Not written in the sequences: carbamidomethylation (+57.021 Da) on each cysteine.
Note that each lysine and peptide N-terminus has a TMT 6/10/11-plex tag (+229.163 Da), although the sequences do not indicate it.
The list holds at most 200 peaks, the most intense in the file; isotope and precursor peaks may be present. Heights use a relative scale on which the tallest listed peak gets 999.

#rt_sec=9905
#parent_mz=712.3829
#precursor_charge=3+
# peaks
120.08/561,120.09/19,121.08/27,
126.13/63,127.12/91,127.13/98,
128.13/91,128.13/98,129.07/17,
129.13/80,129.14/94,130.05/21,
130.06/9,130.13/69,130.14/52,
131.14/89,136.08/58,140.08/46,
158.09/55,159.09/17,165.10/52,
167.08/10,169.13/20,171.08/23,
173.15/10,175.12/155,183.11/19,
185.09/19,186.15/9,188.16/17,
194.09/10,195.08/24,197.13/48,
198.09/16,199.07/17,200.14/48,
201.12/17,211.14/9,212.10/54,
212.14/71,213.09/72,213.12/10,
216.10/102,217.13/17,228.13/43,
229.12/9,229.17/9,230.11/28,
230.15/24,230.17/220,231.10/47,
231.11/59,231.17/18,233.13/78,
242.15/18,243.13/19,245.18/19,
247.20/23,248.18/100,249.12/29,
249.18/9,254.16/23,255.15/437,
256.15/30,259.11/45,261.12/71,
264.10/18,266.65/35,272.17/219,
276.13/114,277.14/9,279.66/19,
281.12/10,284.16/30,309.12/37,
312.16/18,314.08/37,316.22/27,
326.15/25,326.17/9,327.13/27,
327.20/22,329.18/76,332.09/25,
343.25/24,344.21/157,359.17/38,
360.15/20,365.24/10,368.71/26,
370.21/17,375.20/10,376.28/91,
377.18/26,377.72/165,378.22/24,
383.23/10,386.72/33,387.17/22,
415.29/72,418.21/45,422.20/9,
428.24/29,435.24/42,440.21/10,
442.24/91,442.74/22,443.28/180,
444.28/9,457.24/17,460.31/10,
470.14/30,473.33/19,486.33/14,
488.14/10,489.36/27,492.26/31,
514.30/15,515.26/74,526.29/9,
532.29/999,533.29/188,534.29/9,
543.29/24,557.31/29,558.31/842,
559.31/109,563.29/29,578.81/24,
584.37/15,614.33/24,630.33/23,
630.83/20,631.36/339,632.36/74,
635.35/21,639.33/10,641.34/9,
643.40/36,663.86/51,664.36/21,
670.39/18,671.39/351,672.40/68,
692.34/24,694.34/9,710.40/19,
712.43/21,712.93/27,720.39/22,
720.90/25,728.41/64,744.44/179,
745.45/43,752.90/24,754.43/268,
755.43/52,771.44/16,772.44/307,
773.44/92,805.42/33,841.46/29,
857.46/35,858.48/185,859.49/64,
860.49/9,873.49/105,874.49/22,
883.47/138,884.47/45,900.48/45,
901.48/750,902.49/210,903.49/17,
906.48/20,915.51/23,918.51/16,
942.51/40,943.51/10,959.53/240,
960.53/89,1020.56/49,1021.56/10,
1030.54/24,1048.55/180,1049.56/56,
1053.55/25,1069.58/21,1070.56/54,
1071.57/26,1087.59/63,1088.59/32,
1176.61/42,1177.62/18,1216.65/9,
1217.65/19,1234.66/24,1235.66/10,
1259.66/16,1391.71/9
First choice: NVDLTEFQTNLVPYPR - 0.99
Monoisotopic mass: 2134.1262 Da
Mass error: +0.3 ppm
Share of listed intensity explained: 81%
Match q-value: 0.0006
Order not shown by the fragments: none
What each peak is:
- immonium F, 120.08
- immonium F M+1, 121.08
- tag reporter, 126.13
- tag reporter, 127.12
- tag reporter, 127.13
- tag reporter, 128.13
- tag reporter, 128.13
- tag reporter, 129.13
- tag reporter, 129.14
- tag reporter, 130.13
- tag reporter, 130.14
- tag reporter, 131.14
- immonium Y, 136.08
- y1-17, 158.09
- internal VP-28, 169.13
- y1, 175.12
- internal VP, 197.13
- internal TN-18, 198.09
- internal NL-28, 200.14
- internal DL-28, 201.12
- internal QT-18, 212.10
- internal TE-18, 213.09
- internal TN, 216.10
- internal NL, 228.13
- internal DL, 229.12
- internal QT, 230.11
- intact tag, 230.17
- internal TE, 231.10
- intact tag M+1, 231.17
- internal PY-28, 233.13
- y2-18, 254.16
- y2-17, 255.15
- y2-17 M+1, 256.15
- internal PY, 261.12
- y4^2+, 266.65
- y2, 272.17
- internal FQ, 276.13
- internal FQ M+1, 277.14
- a1, 316.22
- internal NLV, 327.20
- internal TNL, 329.18
- b1, 344.21
- internal FQT-18, 359.17
- internal FQT, 377.18
- a2, 415.29
- y3-17, 418.21
- y3, 435.24
- b2, 443.28
- b2 M+1, 444.28
- internal QTNL, 457.24
- y4-17, 515.26
- y4, 532.29
- y4 M+1, 533.29
- y4 M+2, 534.29
- b3, 558.31
- b3 M+1, 559.31
- y5-17, 614.33
- y5, 631.36
- y5 M+1, 632.36
- a4, 643.40
- b4, 671.39
- b4 M+1, 672.40
- y6, 744.44
- y6 M+1, 745.45
- b5-18, 754.43
- b5-18 M+1, 755.43
- b5, 772.44
- b5 M+1, 773.44
- y7-17, 841.46
- y7, 858.48
- y7 M+1, 859.49
- y7 M+2, 860.49
- a6, 873.49
- a6 M+1, 874.49
- b6-18, 883.47
- b6-18 M+1, 884.47
- b6, 901.48
- b6 M+1, 902.49
- b6 M+2, 903.49
- y8-17, 942.51
- y8-17 M+1, 943.51
- y8, 959.53
- y8 M+1, 960.53
- a7, 1020.56
- a7 M+1, 1021.56
- b7-18, 1030.54
- b7, 1048.55
- b7 M+1, 1049.56
- y9-18, 1069.58
- y9-17, 1070.56
- y9-17 M+1, 1071.57
- y9, 1087.59
- y9 M+1, 1088.59
- b8, 1176.61
- y10-18, 1216.65
- y10, 1234.66
- y10 M+1, 1235.66
- b9-18, 1259.66
- b10, 1391.71

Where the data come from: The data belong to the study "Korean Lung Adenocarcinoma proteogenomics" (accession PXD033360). The specimen is from Homo sapiens. Conditions of this sample: material: lung tissue; clinical group: never-smoker lung adenocarcinoma without EGFR or ALK alteration; extract: tryptic peptides, high-pH reversed-phase fraction, global proteome; fraction: 2. enzyme=trypsin. Acquired on Q Exactive with HCD.